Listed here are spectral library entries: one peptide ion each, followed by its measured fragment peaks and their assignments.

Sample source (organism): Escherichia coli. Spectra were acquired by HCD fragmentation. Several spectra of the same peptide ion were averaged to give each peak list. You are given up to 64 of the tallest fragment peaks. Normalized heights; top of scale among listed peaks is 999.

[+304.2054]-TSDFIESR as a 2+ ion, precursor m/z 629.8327
102.056	53	Imm-E
106.052	40	?
110.072	96	?
130.062	73	?
139.088	63	?
141.094	40	?
141.104	49	?
143.101	66	?
145.101	97	?
145.111	41	?
147.110	87	?
149.118	61	?
157.098	49	?
158.094	225	y1-NH3
163.112	69	?
165.119	46	?
175.120	452	y1
201.184	363	?
203.185	102	?
205.191	111	?
219.195	160	?
221.195	39	?
223.202	48	?
233.167	47	?
245.126	149	y2-NH3
262.153	999	y2
289.164	115	?
304.116	78	?
305.212	57	intact tag
350.138	46	internal-SDF
356.159	80	?
362.233	62	?
374.171	49	y3-NH3
388.250	112	?
391.196	88	y3
406.260	94	b1
434.256	69	?
451.186	58	?
504.281	62	y4
590.311	55	b3-H2O
608.321	391	b3
620.830	152	precursor-H2O 2+
651.351	512	y5
727.391	64	a4
734.365	181	?
755.390	245	b4
766.379	80	y6
815.326	55	?
847.452	71	?
853.411	196	y7
868.479	99	b5
910.435	50	?
936.448	52	?
954.459	691	?
997.517	90	b6
1040.477	71	?
1096.545	44	?
1098.552	80	?
1100.560	49	?
1110.556	64	?
1112.554	87	?
1114.565	89	?
1116.566	152	?
1118.568	100	?
Posterior probability: 0.99